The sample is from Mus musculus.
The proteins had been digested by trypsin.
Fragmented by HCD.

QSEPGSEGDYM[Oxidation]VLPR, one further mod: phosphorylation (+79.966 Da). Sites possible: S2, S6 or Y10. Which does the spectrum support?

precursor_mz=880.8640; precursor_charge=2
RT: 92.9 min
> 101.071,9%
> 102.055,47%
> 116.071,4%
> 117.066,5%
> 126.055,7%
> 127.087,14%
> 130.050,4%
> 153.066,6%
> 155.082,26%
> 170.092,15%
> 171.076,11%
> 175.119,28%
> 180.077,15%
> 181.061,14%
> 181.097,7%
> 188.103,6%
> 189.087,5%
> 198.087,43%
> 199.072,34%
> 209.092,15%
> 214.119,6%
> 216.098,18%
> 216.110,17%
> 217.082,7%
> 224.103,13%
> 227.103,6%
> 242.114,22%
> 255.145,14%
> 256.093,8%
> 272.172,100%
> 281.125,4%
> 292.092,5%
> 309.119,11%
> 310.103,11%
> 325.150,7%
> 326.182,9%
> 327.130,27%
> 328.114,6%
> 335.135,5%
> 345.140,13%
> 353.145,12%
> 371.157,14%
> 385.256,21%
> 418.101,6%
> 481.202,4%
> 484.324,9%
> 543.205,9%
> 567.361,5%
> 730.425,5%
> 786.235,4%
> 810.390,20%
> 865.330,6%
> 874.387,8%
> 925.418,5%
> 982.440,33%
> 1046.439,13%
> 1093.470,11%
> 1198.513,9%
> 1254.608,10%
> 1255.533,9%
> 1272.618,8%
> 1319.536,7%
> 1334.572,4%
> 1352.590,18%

The answer is Y10, corresponding to QSEPGSEGDY[Phospho]M[Oxidation]VLPR. Placement on Y10 fits y6 at 874.387 and y8 at 1046.439; placement on S6 does not. The observation of b2 at 216.098, b3 at 345.140 and y8 at 1046.439 is consistent with Y10 and inconsistent with S2.

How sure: 0.99
Ion assignments: a1 at 101.07, imm E at 102.06, int PG-CO at 127.09, int PG at 155.08, y1 at 175.12, a2 at 188.10, int SE-CO at 189.09, b2-H2O at 198.09, b2-NH3 at 199.07, int EP-H2O at 209.09, b2 at 216.10, int SE at 217.08, int PGS-H2O at 224.10, int EP at 227.10, int PGS at 242.11, y2-NH3 at 255.15, y2 at 272.17, b3-H2O at 327.13, b3-NH3 at 328.11, b3 at 345.14, int SEPG at 371.16, y3 at 385.26, b5-H2O at 481.20, y4 at 484.32, int PGSEGD at 543.21, y5-CH4SO at 567.36, y6-CH4SO at 810.39, y6 at 874.39, y7-CH4SO at 925.42, y8-CH4SO at 982.44, y8 at 1046.44, y10-CH4SO at 1198.51, y11-CH4SO at 1255.53, y11 at 1319.54, y12-CH4SO at 1352.59